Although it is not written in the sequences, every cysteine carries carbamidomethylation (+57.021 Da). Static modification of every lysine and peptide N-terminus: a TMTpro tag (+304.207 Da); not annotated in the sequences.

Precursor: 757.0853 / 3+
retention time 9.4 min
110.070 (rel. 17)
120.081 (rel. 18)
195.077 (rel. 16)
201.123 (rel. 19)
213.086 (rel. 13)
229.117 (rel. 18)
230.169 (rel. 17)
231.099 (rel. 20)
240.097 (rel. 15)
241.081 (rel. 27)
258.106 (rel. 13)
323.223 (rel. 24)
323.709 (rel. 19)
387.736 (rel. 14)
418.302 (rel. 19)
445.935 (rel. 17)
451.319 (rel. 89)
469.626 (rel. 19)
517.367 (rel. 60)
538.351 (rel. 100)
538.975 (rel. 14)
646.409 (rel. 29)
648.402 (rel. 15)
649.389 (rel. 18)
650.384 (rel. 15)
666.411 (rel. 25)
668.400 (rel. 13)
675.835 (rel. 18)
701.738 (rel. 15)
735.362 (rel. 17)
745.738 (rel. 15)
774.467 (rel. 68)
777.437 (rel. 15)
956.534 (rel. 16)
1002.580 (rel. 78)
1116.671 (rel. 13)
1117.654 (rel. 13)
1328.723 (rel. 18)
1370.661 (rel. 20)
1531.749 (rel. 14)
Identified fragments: y1 +K (451.319), y2 +S (538.351), y3 +Q (666.411), b1 +L (418.302), b2 +V (517.367), b3 +E (646.409), b4 +Q (774.467), b6 +LD (1002.580), y3-H2O (648.402), y3-NH3 (649.389), y4-H2O (777.437), int(VE-CO) (201.123), int(ET-H2O) (213.086), int(VE) (229.117), int(ET) (231.099), int(EQ-H2O) (240.097), int(EQ) (258.106)
Best match: LVEQLDIEETEQSK
P(correct): 99%
Modifications: only the fixed ones | Elemental formula: C86[13C]14H167N19[15N]4O35 | Calculated monoisotopic mass: 2268.2346 Da | Mass error: -0.2 ppm | Bonds covered: 8 of 13

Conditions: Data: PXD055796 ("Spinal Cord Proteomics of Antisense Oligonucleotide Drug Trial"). The sample was sourced from Homo sapiens. The sample was digested using trypsin. Mass spectrometer: Orbitrap Astral. Fragmentation method: HCD.